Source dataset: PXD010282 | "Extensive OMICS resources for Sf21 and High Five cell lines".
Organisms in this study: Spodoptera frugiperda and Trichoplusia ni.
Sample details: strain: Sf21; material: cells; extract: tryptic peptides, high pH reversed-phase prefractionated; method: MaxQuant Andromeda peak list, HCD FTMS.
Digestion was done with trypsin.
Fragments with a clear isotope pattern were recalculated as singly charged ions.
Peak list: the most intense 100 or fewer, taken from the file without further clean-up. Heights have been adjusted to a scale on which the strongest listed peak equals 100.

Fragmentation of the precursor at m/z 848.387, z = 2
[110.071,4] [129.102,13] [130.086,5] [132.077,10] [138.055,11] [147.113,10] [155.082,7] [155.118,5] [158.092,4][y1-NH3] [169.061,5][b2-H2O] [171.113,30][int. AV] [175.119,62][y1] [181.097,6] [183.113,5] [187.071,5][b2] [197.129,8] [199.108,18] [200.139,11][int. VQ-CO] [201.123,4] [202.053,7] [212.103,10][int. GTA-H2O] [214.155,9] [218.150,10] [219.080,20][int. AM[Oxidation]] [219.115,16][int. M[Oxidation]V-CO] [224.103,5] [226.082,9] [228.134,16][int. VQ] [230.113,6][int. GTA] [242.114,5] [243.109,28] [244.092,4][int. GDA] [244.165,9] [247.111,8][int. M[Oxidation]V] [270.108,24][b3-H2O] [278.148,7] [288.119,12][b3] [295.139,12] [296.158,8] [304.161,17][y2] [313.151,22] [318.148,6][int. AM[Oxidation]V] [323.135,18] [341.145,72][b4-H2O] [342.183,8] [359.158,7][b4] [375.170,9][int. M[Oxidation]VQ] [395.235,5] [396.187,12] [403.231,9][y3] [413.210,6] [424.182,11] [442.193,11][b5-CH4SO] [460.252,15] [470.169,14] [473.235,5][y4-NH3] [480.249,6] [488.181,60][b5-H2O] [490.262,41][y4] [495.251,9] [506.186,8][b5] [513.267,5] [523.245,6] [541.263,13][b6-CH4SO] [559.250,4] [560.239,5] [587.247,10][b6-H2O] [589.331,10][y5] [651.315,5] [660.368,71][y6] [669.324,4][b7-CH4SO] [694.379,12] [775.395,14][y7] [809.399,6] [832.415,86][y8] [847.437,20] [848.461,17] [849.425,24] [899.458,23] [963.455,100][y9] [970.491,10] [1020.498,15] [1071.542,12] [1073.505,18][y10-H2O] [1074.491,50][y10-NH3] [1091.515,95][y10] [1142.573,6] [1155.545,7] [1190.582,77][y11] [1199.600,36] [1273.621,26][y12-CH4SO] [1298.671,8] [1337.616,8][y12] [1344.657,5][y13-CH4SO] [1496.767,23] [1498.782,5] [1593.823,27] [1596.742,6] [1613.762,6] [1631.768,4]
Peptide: EGTAM[Oxidation]VQMGDAVSVER, almost certain, 99%
Modified residues: oxidation on M5; Molecular formula: C67H114N20O27S2; Monoisotopic mass: 1694.7604 Da; Intensity explained: 63%; Precursor neutral mass: 1694.759 Da; Stretches of unproven order: E1-G2